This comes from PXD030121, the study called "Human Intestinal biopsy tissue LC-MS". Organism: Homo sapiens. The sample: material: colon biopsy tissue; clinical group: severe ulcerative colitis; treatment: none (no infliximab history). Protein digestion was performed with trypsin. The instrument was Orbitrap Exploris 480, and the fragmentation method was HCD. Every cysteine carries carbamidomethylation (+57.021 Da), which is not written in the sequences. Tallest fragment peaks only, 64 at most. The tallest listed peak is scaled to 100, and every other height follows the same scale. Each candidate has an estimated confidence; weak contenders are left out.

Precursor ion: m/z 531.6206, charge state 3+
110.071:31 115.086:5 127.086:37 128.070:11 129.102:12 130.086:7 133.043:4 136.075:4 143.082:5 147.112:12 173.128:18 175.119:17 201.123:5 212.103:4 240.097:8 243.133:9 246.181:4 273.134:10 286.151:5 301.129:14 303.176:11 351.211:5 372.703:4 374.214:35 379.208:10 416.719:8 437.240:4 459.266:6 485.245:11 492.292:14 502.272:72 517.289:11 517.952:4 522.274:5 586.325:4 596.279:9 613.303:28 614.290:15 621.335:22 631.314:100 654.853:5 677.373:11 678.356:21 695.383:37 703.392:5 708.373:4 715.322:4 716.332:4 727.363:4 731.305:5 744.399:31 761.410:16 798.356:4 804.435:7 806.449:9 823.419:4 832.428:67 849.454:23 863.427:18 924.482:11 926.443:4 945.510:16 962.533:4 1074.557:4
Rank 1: AAVHLEGK[Carbamyl]IEQAQR 0.90
Formula: C67H113N23O22 | Precursor error: -1.9 ppm | Intensity explained: 64% | Cleavages seen: 12 of 13 | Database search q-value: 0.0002 | Protein match: Vinculin (VCL, P18206) | Position in protein: 489-502 | Species: Homo sapiens | Precursor neutral mass: 1591.840 Da | Residues whose order the peaks leave open: V3-H4
Ions assigned: 110.071 H immonium; 115.086 a2; 143.082 b2; 175.119 y1; 243.133 int. LE; 286.151 y2-NH3; 303.176 y2; 351.211 a4; 372.703 y6^2; 374.214 y3; 379.208 b4; 416.719 b8-NH3^2; 485.245 y4-NH3; 492.292 b5; 502.272 y4; 613.303 y5-H2O; 614.290 y5-NH3; 621.335 b6; 631.314 y5; 678.356 b7; 744.399 y6; 761.410 y13^2; 832.428 b8-NH3; 849.454 b8; 945.510 b9-NH3; 962.533 b9; 1074.557 b10-NH3